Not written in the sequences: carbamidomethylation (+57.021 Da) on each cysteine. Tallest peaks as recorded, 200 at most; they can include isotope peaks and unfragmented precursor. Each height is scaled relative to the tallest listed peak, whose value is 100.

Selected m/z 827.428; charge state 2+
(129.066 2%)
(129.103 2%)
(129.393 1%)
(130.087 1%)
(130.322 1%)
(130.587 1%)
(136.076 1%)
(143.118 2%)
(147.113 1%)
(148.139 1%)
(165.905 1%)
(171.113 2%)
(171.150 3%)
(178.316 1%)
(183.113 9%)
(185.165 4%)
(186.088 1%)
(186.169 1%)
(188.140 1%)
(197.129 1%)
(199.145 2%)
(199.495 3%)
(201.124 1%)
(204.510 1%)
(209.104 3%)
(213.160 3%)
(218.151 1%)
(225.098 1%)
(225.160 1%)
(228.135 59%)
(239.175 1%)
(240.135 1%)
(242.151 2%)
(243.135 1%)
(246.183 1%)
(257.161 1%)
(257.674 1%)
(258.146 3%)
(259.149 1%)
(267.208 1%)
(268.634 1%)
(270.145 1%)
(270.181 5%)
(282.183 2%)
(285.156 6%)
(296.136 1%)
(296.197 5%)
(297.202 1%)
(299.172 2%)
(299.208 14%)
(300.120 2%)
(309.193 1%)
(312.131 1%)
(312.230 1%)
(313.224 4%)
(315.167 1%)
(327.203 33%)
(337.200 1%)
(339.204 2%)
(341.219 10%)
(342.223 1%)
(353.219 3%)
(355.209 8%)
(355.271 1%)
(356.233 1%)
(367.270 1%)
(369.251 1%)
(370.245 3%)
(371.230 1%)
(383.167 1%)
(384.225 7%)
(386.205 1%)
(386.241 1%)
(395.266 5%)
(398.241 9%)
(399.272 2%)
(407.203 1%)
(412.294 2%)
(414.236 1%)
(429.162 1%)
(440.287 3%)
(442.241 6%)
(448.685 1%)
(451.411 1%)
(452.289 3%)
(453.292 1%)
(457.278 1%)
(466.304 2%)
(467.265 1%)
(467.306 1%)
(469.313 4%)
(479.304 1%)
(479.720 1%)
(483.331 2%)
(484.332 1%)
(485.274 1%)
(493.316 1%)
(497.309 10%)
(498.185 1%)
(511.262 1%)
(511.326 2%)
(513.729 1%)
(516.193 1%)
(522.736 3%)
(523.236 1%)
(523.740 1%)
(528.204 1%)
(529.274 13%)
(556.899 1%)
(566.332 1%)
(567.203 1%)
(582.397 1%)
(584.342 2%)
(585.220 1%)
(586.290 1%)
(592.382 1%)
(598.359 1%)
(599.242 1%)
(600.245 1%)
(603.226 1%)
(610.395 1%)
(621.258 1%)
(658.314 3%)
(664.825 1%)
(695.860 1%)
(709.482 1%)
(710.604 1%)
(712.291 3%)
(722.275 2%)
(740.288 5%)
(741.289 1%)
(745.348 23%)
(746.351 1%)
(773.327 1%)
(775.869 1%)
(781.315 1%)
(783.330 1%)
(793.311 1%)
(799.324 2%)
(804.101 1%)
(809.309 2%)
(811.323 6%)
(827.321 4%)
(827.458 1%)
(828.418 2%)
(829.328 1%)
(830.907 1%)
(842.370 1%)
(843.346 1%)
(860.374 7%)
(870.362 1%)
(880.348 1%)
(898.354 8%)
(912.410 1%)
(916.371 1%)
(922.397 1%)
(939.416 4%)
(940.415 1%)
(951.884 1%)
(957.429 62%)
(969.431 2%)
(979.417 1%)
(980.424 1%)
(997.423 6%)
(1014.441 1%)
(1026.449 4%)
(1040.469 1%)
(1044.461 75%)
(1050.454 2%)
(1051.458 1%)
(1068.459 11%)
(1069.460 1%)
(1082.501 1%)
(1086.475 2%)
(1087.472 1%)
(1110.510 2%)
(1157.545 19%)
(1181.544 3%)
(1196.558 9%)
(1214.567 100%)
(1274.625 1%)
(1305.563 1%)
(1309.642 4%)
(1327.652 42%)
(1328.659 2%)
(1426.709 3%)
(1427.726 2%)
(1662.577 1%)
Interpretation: GAVVIGISPDSESSHAK
Conf.: secure
Formula: C70H116N20O26; Monoisotopic mass: 1652.8370 Da; Explained intensity: 74%; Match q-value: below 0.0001; From protein: thioredoxin-dependent peroxiredoxin (ygaF, A0A0B7H0Z3); Observed mass: 1652.841 Da; Order not shown by the fragments: G1-A2
Matched peaks: 147.113 -> y(1), 218.151 -> y(2), 355.209 -> y(3), 442.241 -> y(4), 529.274 -> y(5), 658.314 -> y(6), 745.348 -> y(7), 860.374 -> y(8), 957.429 -> y(9), 1044.461 -> y(10), 522.736 -> y(10)^2, 1157.545 -> y(11), 1214.567 -> y(12), 1327.652 -> y(13), 1426.709 -> y(14), 129.066 -> b(2), 228.135 -> b(3), 327.203 -> b(4), 440.287 -> b(5), 497.309 -> b(6), 610.395 -> b(7), 129.103 -> y(1)-18, 130.087 -> y(1)-17, 201.124 -> y(2)-17, 337.200 -> y(3)-18, 511.262 -> y(5)-18, 842.370 -> y(8)-18, 843.346 -> y(8)-17, 939.416 -> y(9)-18, 1026.449 -> y(10)-18, 513.729 -> y(10)-18^2, 1196.558 -> y(12)-18, 1309.642 -> y(13)-18, 309.193 -> b(4)-18, 592.382 -> b(7)-18, 299.208 -> a(4), 412.294 -> a(5), 469.313 -> a(6), 582.397 -> a(7), 143.118 -> internal AV-28, 171.113 -> internal AV, 171.150 -> internal VV-28, 185.165 -> internal VI-28, 199.145 -> internal VV, 209.104 -> internal HA, 213.160 -> internal VI, 225.098 -> internal SH, 240.135 -> internal GIS-18, 258.146 -> internal GIS, 270.181 -> internal AVV, 296.136 -> internal SHA, 300.120 -> internal SPD, 312.131 -> internal SSH, 312.230 -> internal VVI, 369.251 -> internal VVIG, 371.230 -> internal IGIS, 383.167 -> internal SSHA, 429.162 -> internal PDSE, 516.193 -> internal PDSES, 603.226 -> internal PDSESS, 186.169 -> internal VI-28+i, 259.149 -> internal GIS+i, 523.236 -> y(10)^2+i, 523.740 -> y(10)^2+2i, 746.351 -> y(7)+i, 940.415 -> y(9)-18+i, 1328.659 -> y(13)+i

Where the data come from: Sample details: organism: Treponema phagedenis; material: cell pellet. Peptides were produced with trypsin as the protease. The mass spectrometer was Q Exactive.